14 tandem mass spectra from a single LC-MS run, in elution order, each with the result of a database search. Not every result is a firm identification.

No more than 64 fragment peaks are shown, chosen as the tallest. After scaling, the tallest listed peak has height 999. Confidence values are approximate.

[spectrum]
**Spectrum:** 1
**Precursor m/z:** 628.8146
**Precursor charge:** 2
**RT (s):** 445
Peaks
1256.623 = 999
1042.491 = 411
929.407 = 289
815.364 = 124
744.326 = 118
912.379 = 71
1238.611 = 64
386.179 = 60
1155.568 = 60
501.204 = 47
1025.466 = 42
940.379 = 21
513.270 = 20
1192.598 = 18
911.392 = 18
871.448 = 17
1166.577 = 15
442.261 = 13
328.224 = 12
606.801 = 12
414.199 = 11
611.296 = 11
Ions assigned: 386.179 is y4+; 501.204 is y5+ +D; 744.326 is y7+ +DK; 815.364 is y8+ +A; 929.407 is y9+ +N; 1042.491 is y10+ +I; 1155.568 is y11+ +I; 328.224 is b3+ +TII; 442.261 is b4+ +N; 871.448 is b8+; 911.392 is y9-H2O+; 912.379 is y9-NH3+; 1025.466 is y10-NH3+; 611.296 is b6-NH3+; 1256.623 is prec+; 414.199 is internal INAD
Interpretation: TIINADKDGD[Dehydrated]GR (prob. 85%)
Intensity explained: 94%; Cleavages seen: 7 of 11; Observed mass: 1255.615 Da

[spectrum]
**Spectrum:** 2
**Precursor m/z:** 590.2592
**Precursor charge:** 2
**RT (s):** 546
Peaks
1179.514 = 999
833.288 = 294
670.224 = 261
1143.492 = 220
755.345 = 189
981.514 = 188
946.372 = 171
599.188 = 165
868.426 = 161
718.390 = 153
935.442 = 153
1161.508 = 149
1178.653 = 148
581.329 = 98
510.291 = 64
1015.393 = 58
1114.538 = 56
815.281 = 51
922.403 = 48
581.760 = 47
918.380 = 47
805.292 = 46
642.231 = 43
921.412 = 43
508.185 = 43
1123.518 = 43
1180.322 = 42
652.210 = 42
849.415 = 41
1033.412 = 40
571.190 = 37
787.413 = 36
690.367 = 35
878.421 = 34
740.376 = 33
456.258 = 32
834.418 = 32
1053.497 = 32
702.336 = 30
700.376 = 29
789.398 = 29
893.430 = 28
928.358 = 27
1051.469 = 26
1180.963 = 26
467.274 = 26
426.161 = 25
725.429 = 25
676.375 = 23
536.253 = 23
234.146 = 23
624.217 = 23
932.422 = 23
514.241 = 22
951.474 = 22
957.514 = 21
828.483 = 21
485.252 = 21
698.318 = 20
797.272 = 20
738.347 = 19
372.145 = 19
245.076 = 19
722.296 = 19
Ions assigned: 234.146 is y2+ +SK; 510.291 is y4+ +YL; 581.329 is y5+ +A; 718.390 is y6+ +H; 878.421 is y7+ +C[Carbamidomethyl]; 935.442 is y8+ +G; 245.076 is b2+ +[Formyl]-TD; 599.188 is b5+ +GC[Carbamidomethyl]H; 670.224 is b6+ +A; 833.288 is b7+ +Y; 946.372 is b8+ +L; 1033.412 is b9+ +S; 700.376 is y6-H2O+; 652.210 is b6-H2O+; 815.281 is b7-H2O+; 928.358 is b8-H2O+; 1015.393 is b9-H2O+; 571.190 is a5+; 642.231 is a6+; 805.292 is a7+; 918.380 is a8+; 1179.514 is prec+; 485.252 is internal HAYL
Interpretation: [Formyl]-TDGC[Carbamidomethyl]HAYLSK (prob. 85%)
Intensity explained: 58%; Cleavages seen: 8 of 9; Observed mass: 1178.504 Da

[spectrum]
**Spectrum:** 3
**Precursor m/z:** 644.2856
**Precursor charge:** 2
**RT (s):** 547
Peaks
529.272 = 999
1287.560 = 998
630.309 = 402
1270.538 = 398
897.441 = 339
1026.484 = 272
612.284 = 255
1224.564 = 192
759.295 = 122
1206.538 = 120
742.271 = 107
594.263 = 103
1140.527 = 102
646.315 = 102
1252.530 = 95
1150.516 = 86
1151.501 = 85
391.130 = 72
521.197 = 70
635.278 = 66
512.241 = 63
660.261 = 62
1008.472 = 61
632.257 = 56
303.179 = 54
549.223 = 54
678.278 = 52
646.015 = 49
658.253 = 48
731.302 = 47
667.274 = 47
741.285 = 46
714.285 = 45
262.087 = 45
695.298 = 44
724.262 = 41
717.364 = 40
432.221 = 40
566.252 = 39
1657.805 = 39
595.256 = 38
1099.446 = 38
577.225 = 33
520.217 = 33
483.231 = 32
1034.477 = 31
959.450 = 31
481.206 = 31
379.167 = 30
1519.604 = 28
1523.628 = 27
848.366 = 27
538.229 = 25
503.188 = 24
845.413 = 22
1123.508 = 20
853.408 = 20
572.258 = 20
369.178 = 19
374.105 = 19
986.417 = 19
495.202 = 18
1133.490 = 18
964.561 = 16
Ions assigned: 303.179 is y2+ +QR; 432.221 is y3+ +E; 529.272 is y4+ +P; 630.309 is y5+ +T; 897.441 is y8+ +D[Dehydrated]GL; 1026.484 is y9+ +E; 1140.527 is y10+ +N; 262.087 is b2+ +M[Oxidation]N; 391.130 is b3+ +E; 658.253 is b6+ +D[Dehydrated]GL; 759.295 is b7+ +T; 512.241 is y4-NH3+; 1008.472 is y9-H2O+; 1123.508 is y10-NH3+; 374.105 is b3-NH3+; 695.298 is b7-CH4SO+; 741.285 is b7-H2O+; 742.271 is b7-NH3+; 731.302 is a7+; 612.284 is prec-CH4SO++; 635.278 is prec-H2O++; 1287.560 is prec+; 369.178 is internal D[Dehydrated]GLT
Interpretation: M[Oxidation]NED[Dehydrated]GLTPEQR (prob. 85%)
Intensity explained: 64%; Cleavages seen: 7 of 10; Observed mass: 1286.557 Da

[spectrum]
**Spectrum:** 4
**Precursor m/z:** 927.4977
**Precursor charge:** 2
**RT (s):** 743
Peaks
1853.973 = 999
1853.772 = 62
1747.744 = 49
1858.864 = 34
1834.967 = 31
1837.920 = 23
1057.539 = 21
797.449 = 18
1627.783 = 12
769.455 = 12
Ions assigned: 1057.539 is y9+; 797.449 is b7+; 769.455 is a7+; 1853.973 is prec+
Interpretation: VKELNNVC[Carbamidomethyl]EPVVTQPK (prob. 60%)
Observed mass: 1852.981 Da

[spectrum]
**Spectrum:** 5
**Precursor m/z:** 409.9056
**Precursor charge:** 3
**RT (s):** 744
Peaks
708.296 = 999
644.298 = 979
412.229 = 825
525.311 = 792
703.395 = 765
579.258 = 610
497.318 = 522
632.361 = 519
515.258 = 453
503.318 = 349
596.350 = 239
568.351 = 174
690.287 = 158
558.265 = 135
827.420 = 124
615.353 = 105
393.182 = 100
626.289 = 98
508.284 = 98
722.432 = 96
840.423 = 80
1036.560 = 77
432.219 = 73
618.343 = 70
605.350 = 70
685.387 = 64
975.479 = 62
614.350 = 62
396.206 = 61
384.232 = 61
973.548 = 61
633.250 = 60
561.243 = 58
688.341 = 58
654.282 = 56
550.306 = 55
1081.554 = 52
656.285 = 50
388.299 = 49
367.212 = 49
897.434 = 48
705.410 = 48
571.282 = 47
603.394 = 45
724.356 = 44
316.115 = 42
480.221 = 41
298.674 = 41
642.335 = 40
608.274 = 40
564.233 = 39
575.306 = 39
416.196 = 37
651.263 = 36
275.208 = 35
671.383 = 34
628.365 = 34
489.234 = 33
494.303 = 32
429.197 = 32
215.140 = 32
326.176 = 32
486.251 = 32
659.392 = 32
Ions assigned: 275.208 is y2+ +KK; 388.299 is y3+ +L; 503.318 is y4+ +D; 632.361 is y5+ +E; 703.395 is y6+ +A; 412.229 is b3+ +[Formyl]-RVQ; 525.311 is b4+ +L; 596.350 is b5+ +A; 298.674 is b5++; 840.423 is b7+ +ED; 614.350 is y5-H2O+; 685.387 is y6-H2O+; 508.284 is b4-NH3+; 384.232 is a3+; 497.318 is a4+; 568.351 is a5+; 316.115 is internal AED; 429.197 is internal LAED; 486.251 is internal EDLK
Interpretation: [Formyl]-RVQLAEDLKK (prob. 75%)
Observed mass: 1226.695 Da

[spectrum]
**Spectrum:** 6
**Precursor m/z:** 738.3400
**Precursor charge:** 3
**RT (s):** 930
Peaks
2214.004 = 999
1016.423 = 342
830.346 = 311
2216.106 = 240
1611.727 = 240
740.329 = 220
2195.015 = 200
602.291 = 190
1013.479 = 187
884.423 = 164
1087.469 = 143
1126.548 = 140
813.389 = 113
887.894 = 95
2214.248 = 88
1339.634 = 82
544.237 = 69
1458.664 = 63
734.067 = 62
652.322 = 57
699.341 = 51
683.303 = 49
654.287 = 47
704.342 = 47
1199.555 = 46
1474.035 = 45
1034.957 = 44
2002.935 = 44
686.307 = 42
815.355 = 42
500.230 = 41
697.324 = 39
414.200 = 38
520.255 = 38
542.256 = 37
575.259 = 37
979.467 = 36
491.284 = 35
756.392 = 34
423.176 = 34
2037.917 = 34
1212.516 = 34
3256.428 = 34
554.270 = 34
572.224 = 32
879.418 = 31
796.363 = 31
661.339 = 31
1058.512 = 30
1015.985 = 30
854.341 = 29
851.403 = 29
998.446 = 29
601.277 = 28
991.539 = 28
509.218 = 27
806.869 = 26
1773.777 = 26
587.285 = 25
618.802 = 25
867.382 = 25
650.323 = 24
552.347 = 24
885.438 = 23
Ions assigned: 542.256 is y4+; 830.346 is y6+ +C[Carbamidomethyl]Q; 1016.423 is y7+ +W; 1087.469 is y8+ +A; 544.237 is y8++; 1611.727 is y13+; 887.894 is y14++ +Y; 1015.985 is y16++ +QK; 602.291 is b5+; 699.341 is b6+ +P; 813.389 is b7+ +N; 884.423 is b8+ +A; 1013.479 is b9+ +E; 1126.548 is b10+ +L; 796.363 is b7-NH3+
Interpretation: [Glu->pyro-Glu]-EAQKYPNAELAWC[Carbamidomethyl]QEEHK (prob. 75%)
Observed mass: 2211.998 Da

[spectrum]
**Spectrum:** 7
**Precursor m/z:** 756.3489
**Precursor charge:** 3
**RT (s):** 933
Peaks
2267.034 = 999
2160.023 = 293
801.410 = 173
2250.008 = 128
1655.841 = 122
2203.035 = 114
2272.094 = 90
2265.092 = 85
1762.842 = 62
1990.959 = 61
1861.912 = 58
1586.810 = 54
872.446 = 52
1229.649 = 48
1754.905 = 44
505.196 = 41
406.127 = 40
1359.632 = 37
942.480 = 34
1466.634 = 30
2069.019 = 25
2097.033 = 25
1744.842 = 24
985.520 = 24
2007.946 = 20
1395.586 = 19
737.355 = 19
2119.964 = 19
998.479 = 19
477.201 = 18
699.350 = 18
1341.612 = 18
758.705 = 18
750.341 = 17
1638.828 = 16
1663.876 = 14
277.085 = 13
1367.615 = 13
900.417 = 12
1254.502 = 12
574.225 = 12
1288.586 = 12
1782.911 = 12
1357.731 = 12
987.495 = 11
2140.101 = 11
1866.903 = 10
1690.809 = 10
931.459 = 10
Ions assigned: none
Interpretation: none found
Observed mass: 2266.025 Da

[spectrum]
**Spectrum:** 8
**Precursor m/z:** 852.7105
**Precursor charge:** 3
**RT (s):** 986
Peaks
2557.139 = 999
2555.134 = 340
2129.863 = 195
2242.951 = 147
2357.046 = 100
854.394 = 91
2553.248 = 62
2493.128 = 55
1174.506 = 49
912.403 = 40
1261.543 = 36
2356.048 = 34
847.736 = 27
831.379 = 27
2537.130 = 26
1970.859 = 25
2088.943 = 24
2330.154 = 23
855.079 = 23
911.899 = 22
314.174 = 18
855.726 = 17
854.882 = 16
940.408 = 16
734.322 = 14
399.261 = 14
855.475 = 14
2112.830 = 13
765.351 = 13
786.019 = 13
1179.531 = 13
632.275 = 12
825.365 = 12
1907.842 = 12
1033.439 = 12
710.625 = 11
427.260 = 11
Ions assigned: 1174.506 is y9+; 1261.543 is y10+ +S; 911.899 is y16++; 2129.863 is y18+ +C[Carbamidomethyl]M[Oxidation]; 2242.951 is y19+ +L; 2356.048 is y20+ +I; 786.019 is y20+++; 314.174 is b3+ +AEI; 427.260 is b4+ +L; 734.322 is b6+ +C[Carbamidomethyl]M[Oxidation]; 2112.830 is y18-NH3+; 399.261 is a4+; 831.379 is prec-CH4SO+++; 912.403 is y16++ isotope
Interpretation: AEILC[Carbamidomethyl]M[Oxidation]GNSFGVSPTM[Dioxidation]DKEYMK (prob. 20%); alternatively AEILC[Carbamidomethyl]M[Oxidation]GNSFGVSPTMDKEYM[Dioxidation]K (prob. 15%)
Observed mass: 2555.110 Da

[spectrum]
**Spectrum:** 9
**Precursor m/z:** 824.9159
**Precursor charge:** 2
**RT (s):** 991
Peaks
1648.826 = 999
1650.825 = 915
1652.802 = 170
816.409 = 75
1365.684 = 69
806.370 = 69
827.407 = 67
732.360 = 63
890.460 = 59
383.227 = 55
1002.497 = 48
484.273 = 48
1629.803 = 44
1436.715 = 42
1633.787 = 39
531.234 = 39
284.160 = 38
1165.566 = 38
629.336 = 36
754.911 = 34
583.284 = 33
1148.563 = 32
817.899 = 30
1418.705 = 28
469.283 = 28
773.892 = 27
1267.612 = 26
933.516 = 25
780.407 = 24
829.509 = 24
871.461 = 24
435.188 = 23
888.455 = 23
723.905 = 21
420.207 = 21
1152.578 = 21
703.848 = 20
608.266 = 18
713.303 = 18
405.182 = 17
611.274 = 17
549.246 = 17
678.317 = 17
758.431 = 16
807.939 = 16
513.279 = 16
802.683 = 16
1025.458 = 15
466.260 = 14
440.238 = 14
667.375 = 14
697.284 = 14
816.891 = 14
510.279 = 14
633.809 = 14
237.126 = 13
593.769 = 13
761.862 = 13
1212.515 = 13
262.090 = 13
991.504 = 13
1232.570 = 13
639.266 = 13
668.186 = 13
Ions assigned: 732.360 is y6+; 888.455 is y8+ +GV; 1002.497 is y9+ +N; 1165.566 is y10+ +Y; 583.284 is y10++; 633.809 is y11++ +T; 1365.684 is y12+ +V; 1436.715 is y13+ +A; 284.160 is b3+ +[Formyl]-LAA; 383.227 is b4+ +V; 484.273 is b5+ +T; 1418.705 is y13-H2O+; 466.260 is b5-H2O+; 629.336 is b6-H2O+; 816.409 is prec-NH3++; 1648.826 is prec+
Interpretation: [Formyl]-LAAVTYNGVDNNKNK (prob. 85%)
Intensity explained: 43%; Cleavages seen: 7 of 14; Observed mass: 1647.817 Da

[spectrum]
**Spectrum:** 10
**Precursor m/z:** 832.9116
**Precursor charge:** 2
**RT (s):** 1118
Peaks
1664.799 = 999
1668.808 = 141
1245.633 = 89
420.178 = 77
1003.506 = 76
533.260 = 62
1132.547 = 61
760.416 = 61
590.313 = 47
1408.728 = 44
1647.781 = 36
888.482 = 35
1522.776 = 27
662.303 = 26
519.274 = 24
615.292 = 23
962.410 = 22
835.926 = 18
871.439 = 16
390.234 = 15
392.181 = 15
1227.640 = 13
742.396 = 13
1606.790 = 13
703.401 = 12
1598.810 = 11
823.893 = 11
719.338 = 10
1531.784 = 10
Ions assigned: 390.234 is y3+ +KDK; 519.274 is y4+ +E; 590.313 is y5+ +A; 703.401 is y6+ +L; 760.416 is y7+ +G; 888.482 is y8+ +Q; 1003.506 is y9+ +D; 1132.547 is y10+ +E; 1245.633 is y11+ +L; 420.178 is b3+ +[Formyl]-DLY; 533.260 is b4+ +L; 662.303 is b5+ +E; 962.410 is b8+ +DQG; 392.181 is a3+; 823.893 is prec-H2O++; 1664.799 is prec+
Interpretation: [Formyl]-DLYLEDQGLAEKDK (prob. 85%)
Intensity explained: 81%; Cleavages seen: 9 of 13; Observed mass: 1663.809 Da

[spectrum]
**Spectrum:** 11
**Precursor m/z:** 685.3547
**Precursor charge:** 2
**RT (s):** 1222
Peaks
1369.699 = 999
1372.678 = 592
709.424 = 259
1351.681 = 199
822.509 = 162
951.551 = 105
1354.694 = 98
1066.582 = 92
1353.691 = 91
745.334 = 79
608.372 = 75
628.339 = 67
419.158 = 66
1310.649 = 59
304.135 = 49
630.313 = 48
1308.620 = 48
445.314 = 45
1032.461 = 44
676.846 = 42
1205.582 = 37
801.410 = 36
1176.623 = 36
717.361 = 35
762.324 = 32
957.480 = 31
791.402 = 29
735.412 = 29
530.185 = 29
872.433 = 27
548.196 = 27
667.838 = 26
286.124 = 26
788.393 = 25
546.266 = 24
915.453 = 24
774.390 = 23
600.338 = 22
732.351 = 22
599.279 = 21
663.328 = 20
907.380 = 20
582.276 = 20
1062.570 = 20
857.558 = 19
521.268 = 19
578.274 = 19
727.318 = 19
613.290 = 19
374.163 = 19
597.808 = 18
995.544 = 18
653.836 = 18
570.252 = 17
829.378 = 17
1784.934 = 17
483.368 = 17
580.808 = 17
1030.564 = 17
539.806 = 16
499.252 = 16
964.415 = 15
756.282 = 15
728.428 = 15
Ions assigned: 445.314 is y4+; 608.372 is y5+ +Y; 709.424 is y6+ +T; 822.509 is y7+ +I; 951.551 is y8+ +E; 1066.582 is y9+ +D; 304.135 is b2+ +[Formyl]-FQ; 419.158 is b3+ +D; 548.196 is b4+ +E; 762.324 is b6+ +IT; 1176.623 is y10-H2O+; 286.124 is b2-H2O+; 530.185 is b4-H2O+; 907.380 is b7-H2O+; 964.415 is b8-H2O+; 1205.582 is b10-H2O+; 676.846 is prec-NH3++; 1369.699 is prec+
Interpretation: [Formyl]-FQDEITYGLKK (prob. 85%)
Intensity explained: 50%; Cleavages seen: 6 of 10; Observed mass: 1368.695 Da

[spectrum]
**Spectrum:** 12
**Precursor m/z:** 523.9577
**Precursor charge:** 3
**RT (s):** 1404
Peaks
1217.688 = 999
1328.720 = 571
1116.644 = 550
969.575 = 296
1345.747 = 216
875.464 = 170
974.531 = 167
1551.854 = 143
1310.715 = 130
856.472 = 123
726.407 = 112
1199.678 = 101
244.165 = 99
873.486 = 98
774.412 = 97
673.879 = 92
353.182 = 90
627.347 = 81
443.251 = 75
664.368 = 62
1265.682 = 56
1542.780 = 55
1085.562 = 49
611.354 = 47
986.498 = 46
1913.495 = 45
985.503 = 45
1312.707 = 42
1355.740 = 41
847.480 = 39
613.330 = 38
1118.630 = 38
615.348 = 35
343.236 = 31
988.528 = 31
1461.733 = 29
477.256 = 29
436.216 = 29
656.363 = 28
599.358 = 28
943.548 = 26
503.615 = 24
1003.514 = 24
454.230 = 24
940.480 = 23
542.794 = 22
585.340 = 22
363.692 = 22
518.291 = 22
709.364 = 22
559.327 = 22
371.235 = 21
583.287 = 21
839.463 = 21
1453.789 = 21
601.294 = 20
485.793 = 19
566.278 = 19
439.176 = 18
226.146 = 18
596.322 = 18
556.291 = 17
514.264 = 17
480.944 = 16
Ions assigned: 244.165 is y2+ +PK; 343.236 is y3+ +V; 371.235 is y6++ +RLE; 969.575 is y8+ +ID; 1116.644 is y9+ +F; 1217.688 is y10+ +T; 1345.747 is y11+ +Q; 353.182 is b3+ +[Glu->pyro-Glu]-ELQ; 454.230 is b4+ +T; 601.294 is b5+ +F; 985.503 is b8+ +IDR; 839.463 is y7-NH3+; 1199.678 is y10-H2O+; 1328.720 is y11-NH3+; 664.368 is y11-H2O++; 436.216 is b4-H2O+; 583.287 is b5-H2O+; 518.291 is prec-NH3+++; 514.264 is internal DRLE; 986.498 is b8+ isotope
Interpretation: [Glu->pyro-Glu]-ELQTFIDRLEVPK (prob. 60%)
Observed mass: 1568.851 Da

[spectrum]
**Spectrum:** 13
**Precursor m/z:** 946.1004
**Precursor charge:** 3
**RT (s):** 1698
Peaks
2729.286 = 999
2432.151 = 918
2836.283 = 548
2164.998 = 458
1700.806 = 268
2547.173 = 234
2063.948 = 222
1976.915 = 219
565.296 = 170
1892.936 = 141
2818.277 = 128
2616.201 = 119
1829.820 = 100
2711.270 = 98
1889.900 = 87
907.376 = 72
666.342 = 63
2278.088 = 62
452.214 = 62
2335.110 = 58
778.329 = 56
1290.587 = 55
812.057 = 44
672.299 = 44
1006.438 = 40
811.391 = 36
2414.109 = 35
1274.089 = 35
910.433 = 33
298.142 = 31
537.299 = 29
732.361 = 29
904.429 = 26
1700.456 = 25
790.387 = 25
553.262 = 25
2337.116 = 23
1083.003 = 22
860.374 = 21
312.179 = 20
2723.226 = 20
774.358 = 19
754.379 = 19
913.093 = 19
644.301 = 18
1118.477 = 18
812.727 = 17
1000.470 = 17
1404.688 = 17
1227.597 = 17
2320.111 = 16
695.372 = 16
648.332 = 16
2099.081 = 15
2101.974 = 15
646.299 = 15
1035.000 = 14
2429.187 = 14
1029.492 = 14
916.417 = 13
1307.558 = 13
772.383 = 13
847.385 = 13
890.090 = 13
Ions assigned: none
Interpretation: no peptide assigned
Observed mass: 2835.279 Da

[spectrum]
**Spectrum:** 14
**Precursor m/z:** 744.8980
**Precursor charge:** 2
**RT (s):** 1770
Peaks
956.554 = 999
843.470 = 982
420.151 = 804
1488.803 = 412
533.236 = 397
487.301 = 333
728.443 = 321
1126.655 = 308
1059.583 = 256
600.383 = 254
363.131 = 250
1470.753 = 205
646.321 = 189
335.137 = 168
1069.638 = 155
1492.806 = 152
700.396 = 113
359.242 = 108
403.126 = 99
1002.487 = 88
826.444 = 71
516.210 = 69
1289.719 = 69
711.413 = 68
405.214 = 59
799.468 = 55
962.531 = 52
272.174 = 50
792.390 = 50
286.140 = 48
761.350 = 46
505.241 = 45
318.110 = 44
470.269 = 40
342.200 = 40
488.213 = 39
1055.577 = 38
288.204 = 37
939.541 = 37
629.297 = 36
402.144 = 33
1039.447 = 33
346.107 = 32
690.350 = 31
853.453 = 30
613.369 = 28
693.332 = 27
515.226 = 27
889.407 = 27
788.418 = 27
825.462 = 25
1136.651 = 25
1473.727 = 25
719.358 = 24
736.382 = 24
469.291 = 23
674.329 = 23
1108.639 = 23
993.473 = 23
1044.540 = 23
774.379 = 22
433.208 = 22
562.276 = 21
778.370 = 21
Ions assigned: 288.204 is y2+ +LR; 359.242 is y3+ +A; 487.301 is y4+ +Q; 600.383 is y5+ +I; 728.443 is y6+ +Q; 843.470 is y7+ +D; 956.554 is y8+ +L; 1069.638 is y9+ +L; 1126.655 is y10+ +G; 1289.719 is y11+ +Y; 363.131 is b3+ +[Formyl]-GNY; 420.151 is b4+ +G; 533.236 is b5+ +L; 646.321 is b6+ +L; 761.350 is b7+ +D; 889.407 is b8+ +Q; 1002.487 is b9+ +I; 469.291 is y4-H2O+; 470.269 is y4-NH3+; 711.413 is y6-NH3+; 825.462 is y7-H2O+; 826.444 is y7-NH3+; 1108.639 is y10-H2O+; 346.107 is b3-NH3+; 402.144 is b4-H2O+; 403.126 is b4-NH3+; 515.226 is b5-H2O+; 516.210 is b5-NH3+; 629.297 is b6-NH3+; 335.137 is a3+; 505.241 is a5+; 736.382 is prec-NH3++; 342.200 is internal LLD
Interpretation: [Formyl]-GNYGLLDQIQALR (prob. 80%)
Observed mass: 1487.781 Da

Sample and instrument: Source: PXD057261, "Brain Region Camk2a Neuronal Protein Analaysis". The sample derives from Mus musculus. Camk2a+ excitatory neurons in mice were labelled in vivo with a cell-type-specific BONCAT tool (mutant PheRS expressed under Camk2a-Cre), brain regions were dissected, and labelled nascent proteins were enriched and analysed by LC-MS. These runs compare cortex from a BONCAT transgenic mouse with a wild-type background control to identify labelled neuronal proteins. Digestion protease: trypsin. The instrument used was timsTOF Pro.